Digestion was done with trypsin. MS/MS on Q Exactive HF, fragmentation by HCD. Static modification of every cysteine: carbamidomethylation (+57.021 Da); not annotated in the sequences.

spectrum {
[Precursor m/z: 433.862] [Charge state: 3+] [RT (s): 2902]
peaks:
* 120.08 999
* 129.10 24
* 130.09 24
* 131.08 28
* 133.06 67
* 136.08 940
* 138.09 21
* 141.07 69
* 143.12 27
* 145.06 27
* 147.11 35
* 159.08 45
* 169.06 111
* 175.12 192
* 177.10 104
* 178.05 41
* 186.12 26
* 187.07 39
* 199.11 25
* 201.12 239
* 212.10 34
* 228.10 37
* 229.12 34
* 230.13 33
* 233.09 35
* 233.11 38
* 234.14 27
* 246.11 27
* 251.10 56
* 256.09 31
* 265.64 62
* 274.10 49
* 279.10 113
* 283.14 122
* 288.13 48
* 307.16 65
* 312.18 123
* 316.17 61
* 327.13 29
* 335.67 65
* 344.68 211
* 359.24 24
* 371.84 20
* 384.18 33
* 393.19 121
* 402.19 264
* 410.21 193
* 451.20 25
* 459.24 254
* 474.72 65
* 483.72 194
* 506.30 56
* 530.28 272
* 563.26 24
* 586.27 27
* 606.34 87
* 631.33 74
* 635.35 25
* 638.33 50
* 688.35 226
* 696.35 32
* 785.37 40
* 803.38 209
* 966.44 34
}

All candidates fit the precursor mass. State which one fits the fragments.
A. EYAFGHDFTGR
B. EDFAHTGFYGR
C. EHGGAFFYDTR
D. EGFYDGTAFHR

Best fit: D
b and y ions matched in the spectrum: 1 for A, 1 for B, 1 for C and 15 for D.

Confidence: 99%
Marked peaks: y1 +R (175.12) | y2 +H (312.18) | y3 +F (459.24) | y3(2+) (230.13) | y4 +A (530.28) | y4(2+) (265.64) | y5 +T (631.33) | y5(2+) (316.17) | y6 +G (688.35) | y6(2+) (344.68) | y7 +D (803.38) | y7(2+) (402.19) | y8 +Y (966.44) | y8(2+) (483.72) | y9(3+) +F (371.84) | b2 +EG (187.07) | y5-H2O(2+) (307.16) | y6-H2O(2+) (335.67) | y7-H2O (785.37) | y7-H2O(2+) (393.19) | y8-H2O(2+) (474.72) | b2-H2O (169.06) | a2 (159.08) | YD-CO internal (251.10) | DGT-H2O internal (256.09) | DGT internal (274.10) | YD internal (279.10) | imm F (120.08) | imm Y (136.08)